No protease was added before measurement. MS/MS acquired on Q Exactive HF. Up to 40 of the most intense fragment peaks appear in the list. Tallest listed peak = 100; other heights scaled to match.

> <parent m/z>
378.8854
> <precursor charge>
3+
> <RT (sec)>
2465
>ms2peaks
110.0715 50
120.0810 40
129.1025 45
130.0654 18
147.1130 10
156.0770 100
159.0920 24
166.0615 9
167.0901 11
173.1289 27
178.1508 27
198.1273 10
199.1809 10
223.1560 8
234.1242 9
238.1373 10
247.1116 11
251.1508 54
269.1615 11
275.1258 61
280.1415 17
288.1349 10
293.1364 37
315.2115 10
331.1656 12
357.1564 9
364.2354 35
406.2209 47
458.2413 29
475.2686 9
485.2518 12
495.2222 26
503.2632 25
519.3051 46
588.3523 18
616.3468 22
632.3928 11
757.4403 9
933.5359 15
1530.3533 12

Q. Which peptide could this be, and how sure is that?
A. KSTWLILHH (confidence 0.99)

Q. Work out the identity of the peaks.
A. 156.08 is y1 | 275.13 is y2-H2O | 251.15 is int(LH) | 110.07 is Imm-H | 406.22 is y3 | 519.31 is y4 | 293.14 is y2 | 364.24 is int(ILH) | 503.26 is b4 | 616.35 is b5 | 588.35 is a5 | 485.25 is b4-H2O | 632.39 is y5 | 198.13 is b2-H2O | 288.13 is int(TW) | 475.27 is a4 | 223.16 is int(LH-CO)

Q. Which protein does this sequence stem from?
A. Cytochrome b5 (CYB5A, P00167), residues 24 to 32.